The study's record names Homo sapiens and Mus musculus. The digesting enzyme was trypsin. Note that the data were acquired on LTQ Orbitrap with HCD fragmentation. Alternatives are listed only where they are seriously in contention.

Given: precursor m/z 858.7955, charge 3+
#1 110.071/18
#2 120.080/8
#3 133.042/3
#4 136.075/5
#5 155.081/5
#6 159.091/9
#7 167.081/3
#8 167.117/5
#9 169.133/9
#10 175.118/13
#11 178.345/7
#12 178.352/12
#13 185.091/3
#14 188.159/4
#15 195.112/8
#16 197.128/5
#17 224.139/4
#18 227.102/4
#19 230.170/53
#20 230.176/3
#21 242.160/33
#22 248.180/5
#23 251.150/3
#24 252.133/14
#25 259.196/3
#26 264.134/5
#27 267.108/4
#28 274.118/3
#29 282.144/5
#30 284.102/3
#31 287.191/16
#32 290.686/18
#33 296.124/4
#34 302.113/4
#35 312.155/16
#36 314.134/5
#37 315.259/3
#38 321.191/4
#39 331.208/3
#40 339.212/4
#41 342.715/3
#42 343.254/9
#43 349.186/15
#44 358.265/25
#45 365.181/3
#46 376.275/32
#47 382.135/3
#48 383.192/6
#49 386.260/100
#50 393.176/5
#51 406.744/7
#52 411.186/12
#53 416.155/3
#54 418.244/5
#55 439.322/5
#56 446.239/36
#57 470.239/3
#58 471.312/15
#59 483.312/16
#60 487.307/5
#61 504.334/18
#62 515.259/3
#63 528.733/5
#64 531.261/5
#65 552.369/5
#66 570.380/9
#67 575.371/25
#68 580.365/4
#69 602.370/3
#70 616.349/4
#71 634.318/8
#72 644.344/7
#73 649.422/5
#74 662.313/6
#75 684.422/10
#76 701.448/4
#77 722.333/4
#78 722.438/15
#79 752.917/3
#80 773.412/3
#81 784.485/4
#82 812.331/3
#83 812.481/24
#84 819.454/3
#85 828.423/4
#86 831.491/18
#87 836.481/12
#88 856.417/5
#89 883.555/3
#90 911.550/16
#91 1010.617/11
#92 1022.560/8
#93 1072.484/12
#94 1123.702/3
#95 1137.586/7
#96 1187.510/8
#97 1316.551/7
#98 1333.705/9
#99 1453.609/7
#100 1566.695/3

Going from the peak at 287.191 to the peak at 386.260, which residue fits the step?
The observed gap, 99.069, agrees with the residue mass of valine (V), 99.068.

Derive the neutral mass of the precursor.
Using (m/z − 1.00728) × 3, the mass is 2573.365 Da.

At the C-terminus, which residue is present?
K, lysine.

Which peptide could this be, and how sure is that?
#1 (+229.16)-GVPPPPGPPSEPVDWNFAQK(+229.16) - 0.99

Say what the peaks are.
386.26 = b2, 230.17 = whole tag, 446.24 = internal PPPPG, 376.28 = y1, 358.27 = a2, 575.37 = y3, 504.33 = y2, 831.49 = b7, 312.16 = internal PVD, 287.19 = b1, 483.31 = b3, 349.19 = internal PPPG, 722.44 = y4, 252.13 = internal PPG, 836.48 = y5, 411.19 = internal PPSE, 1333.71 = y9, 159.09 = imm W, 120.08 = imm F, 1022.56 = y6, 1137.59 = y7, 282.14 = internal PPS, 487.31 = y2-NH3, 264.13 = internal PPS-H2O, 314.13 = internal PSE, 552.37 = a4, 580.37 = b4, 296.12 = internal PSE-H2O, 416.16 = internal DWN, 259.20 = a1, 819.45 = y5-NH3
Probably co-isolated: (+229.16)-LQVNQVVIHEDFIQSC(+57.02)FDR/3 at m/z 859.44, with 175.12 = y1, 471.31 = b2, 570.38 = b3, 684.42 = b4, 812.33 = y6, 812.48 = b5, 911.55 = b6, 1010.62 = b7, 1072.48 = y8, 1123.70 = b8, 1187.51 = y9, 1316.55 = y10, 1453.61 = y11, 1566.70 = y12